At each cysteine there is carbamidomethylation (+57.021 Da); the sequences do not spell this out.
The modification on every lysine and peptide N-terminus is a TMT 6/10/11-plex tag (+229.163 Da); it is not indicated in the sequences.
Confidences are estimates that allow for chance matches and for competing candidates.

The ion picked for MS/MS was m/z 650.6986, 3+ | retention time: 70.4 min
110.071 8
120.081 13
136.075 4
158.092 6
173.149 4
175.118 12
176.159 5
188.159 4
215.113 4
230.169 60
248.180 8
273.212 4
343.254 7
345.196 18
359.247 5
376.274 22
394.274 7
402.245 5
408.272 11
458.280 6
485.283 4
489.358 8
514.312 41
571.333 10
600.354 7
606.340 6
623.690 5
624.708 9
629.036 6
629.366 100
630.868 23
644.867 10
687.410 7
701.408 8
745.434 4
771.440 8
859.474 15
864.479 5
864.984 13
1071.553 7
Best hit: DIKPDNFLM[+15.9949]GIGR
Posterior probability: 99%
Lower-ranked matches: n/a
Chemical formula: C81[13C]8H146N20[15N]2O24S
Calculated monoisotopic mass: 1949.0810 Da
Backbone bonds with an ion: 9 of 12
Source protein: Casein kinase I isoform alpha (Csnk1a1, Q8BK63)
Location: 136-148
Residues whose order the peaks leave open: P4-D5, G10-G12
Interpreted peaks:
- parent-CH4SO+++, 629.366
- whole tag, 230.169
- b5++, 514.312
- b1, 345.196
- y8-CH4SO, 859.474
- imm F, 120.081
- y1, 175.118
- b3++, 408.272
- b6++, 571.333
- b7++, 644.867
- b8++, 701.408
- y10-CH4SO, 1071.553
- y1-NH3, 158.092
- b2, 458.280
- y4, 402.245
- y7-CH4SO, 745.434
- y5-CH4SO, 485.283
- y2-NH3, 215.113

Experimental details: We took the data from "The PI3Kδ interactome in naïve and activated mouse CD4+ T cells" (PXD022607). Sample species: Mus musculus. The sample: material: CD4+ T cell blasts; extract: streptavidin affinity purification; mixed: p110δ-AviTag vs control pull-down, unstimulated vs TCR-stimulated. The protease used was trypsin. Acquisition: HCD on Q Exactive Plus.